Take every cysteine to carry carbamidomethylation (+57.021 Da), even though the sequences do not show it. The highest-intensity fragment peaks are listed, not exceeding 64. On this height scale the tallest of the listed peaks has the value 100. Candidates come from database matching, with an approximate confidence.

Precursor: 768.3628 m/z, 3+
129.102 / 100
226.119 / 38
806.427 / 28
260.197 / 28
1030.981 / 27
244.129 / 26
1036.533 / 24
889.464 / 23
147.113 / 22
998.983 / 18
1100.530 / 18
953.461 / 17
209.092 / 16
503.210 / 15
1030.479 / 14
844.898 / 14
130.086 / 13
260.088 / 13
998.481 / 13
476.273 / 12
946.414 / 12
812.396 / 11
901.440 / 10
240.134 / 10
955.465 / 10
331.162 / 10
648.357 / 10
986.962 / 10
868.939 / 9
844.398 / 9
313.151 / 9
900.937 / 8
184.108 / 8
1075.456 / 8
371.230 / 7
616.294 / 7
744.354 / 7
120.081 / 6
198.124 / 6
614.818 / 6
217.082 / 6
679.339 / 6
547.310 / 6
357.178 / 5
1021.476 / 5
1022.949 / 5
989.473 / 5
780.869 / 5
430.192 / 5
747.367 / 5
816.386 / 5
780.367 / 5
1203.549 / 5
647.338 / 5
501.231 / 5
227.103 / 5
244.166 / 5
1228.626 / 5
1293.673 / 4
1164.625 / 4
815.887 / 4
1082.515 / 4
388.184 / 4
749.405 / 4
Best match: DKSGDLGASDEKFM[+15.9949]GTTASELK [confident]
Modified residues: oxidation on M14
Calculated mass: 2302.0635 Da
Explained intensity: 90%
Neutral mass: 2302.067 Da
Matched peaks: y1 = 147.11 | y2 = 260.20 | y4 = 476.27 | y5 = 547.31 | y6 = 648.36 | y7 = 749.41 | y8 = 806.43 | y9 = 953.46 | y10 = 1100.53 | y11 = 1228.63 | y11++ = 614.82 | y12++ = 679.34 | y14++ = 780.37 | y15++ = 815.89 | y16++ = 844.40 | y17++ = 900.94 | y19++ = 986.96 | y20++ = 1030.48 | b2 = 244.13 | b3 = 331.16 | b4 = 388.18 | b5 = 503.21 | b6 = 616.29 | b8 = 744.35 | b10 = 946.41 | b11 = 1075.46 | b12 = 1203.55 | y1-H2O = 129.10 | y1-NH3 = 130.09 | y3-H2O = 371.23 | y9-CH4SO = 889.46 | y10-CH4SO = 1036.53 | y10-H2O = 1082.52 | y11-CH4SO = 1164.63 | y12-CH4SO = 1293.67 | y12-CH4SO++ = 647.34 | y16-CH4SO++ = 812.40 | y17-CH4SO++ = 868.94 | y20-CH4SO++ = 998.48 | y20-H2O++ = 1021.48 | b2-H2O = 226.12 | b2-NH3 = 227.10 | b3-H2O = 313.15 | internal SE = 217.08 | internal SGD = 260.09 | internal DLGA = 357.18 | immonium F = 120.08 | y14++ iso1 = 780.87 | y15++ iso1 = 816.39 | y16++ iso1 = 844.90 | y17++ iso1 = 901.44 | y20-CH4SO++ iso1 = 998.98 | y20++ iso1 = 1030.98

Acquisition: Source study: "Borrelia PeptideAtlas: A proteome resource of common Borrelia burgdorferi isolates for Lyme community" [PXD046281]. Sample from Borreliella burgdorferi. The sample: run type: fraction series; strain: B31-5A4; extract: total proteome, high pH reversed-phase fractionation; fraction: fraction 10.